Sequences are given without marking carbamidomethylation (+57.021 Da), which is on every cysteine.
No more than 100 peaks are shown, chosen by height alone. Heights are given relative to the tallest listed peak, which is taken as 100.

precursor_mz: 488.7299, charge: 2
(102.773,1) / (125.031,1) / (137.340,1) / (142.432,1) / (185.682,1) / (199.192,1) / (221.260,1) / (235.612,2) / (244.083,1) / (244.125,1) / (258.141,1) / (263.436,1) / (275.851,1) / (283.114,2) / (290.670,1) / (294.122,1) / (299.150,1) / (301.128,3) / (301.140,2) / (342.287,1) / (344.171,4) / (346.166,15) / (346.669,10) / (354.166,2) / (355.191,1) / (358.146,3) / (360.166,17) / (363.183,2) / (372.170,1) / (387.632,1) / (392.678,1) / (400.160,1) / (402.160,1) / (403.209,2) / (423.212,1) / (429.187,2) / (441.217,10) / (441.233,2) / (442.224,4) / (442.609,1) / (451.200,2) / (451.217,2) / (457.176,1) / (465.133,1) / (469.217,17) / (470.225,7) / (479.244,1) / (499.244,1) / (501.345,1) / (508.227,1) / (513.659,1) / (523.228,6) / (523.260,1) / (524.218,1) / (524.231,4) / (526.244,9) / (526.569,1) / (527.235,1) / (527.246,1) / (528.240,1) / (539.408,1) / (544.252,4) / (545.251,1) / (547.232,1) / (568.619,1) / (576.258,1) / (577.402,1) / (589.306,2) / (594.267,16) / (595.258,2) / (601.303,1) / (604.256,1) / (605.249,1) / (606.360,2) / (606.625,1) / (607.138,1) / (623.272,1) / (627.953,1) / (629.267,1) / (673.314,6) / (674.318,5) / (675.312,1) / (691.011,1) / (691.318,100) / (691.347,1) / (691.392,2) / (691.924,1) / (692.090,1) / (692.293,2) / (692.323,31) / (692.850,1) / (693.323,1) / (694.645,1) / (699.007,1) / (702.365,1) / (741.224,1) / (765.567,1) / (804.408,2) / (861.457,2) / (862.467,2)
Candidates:
  DGIPAYHGF, 0.99
Molecular formula: C46H61N11O13; Calculated mass: 975.4450 Da; Error: +0.2 ppm; Share of listed intensity explained: 60%; Precursor neutral mass: 975.445 Da; Peptide ends: one end was not made by the enzyme
Fragment matches: y6 691.318; int PAYH 469.217; y3 360.166; y5 594.267; y6 2+ 346.166; y6 2+ isotope 346.669; int PAYHG 526.244; int PAYH isotope 470.225; y4 523.228; y4 isotope 524.231; int YH 301.128; y7 804.408; int AYHG 429.187; a3 258.141; int PAYHG isotope 527.246

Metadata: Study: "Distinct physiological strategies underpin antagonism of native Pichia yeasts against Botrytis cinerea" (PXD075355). The study's record names Pichia kudriavzevii and Pichia kluyveri. The sample: material: cells from culture; treatment: mono-culture. The peptides result from digestion with trypsin. Measured on timsTOF Pro.